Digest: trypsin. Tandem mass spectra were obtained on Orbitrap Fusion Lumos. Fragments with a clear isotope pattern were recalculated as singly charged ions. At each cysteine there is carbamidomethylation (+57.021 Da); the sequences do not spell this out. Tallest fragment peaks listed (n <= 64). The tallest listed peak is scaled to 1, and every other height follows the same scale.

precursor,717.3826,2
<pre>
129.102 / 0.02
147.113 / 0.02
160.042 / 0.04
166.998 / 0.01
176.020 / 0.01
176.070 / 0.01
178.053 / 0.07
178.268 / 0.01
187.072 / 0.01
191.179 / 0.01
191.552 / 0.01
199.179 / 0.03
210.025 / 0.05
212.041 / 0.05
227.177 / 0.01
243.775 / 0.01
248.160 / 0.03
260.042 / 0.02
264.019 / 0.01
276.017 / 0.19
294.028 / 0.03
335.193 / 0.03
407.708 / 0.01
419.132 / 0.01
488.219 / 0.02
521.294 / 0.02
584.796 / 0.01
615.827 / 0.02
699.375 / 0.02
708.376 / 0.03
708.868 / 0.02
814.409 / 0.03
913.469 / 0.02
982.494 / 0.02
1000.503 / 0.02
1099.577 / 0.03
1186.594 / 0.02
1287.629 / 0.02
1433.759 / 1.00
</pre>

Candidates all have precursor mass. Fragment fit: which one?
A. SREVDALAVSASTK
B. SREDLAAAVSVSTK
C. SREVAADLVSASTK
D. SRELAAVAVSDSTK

B (SREDLAAAVSVSTK). b and y ions with a match: 6 for A, 12 for B, 6 for C and 6 for D.

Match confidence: very strong
Fragment annotation:
- 147.113: y1
- 248.160: y2
- 335.193: y3
- 521.294: y5
- 488.219: b4
- 814.409: b8
- 407.708: b8^2+
- 913.469: b9
- 1000.503: b10
- 1099.577: b11
- 1186.594: b12
- 1287.629: b13
- 129.102: y1-18
- 982.494: b10-18
- 584.796: b12-18^2+
- 708.376: prec-18^2+
- 708.868: prec-17^2+
- 1433.759: prec